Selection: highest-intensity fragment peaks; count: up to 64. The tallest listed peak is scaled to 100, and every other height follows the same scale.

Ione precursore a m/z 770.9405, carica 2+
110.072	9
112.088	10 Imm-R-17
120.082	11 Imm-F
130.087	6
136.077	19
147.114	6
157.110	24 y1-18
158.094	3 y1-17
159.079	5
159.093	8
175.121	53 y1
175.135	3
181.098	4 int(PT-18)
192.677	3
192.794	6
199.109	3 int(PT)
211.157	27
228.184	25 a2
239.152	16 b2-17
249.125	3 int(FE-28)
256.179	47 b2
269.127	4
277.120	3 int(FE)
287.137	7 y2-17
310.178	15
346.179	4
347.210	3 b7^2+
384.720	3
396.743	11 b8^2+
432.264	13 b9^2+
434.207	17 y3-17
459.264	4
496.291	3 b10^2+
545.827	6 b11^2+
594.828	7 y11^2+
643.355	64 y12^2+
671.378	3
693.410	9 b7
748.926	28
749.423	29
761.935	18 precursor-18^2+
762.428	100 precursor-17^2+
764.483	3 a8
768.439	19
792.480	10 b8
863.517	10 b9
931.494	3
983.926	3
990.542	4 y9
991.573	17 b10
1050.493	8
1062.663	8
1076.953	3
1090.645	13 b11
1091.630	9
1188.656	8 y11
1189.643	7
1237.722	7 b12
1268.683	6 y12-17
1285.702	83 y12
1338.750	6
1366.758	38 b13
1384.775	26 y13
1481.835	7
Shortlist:
1. RVPPTAAVAQVFER	0.99
Modifications: none | Precursor error: +9.3 ppm | Intensity explained: 73% | Source protein: AT-rich interactive domain-containing protein 3B (ARID3B, Q8IVW6) | Order taken from the database: P4-T5

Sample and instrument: The analysed material came from Homo sapiens. Fragmentation used: HCD.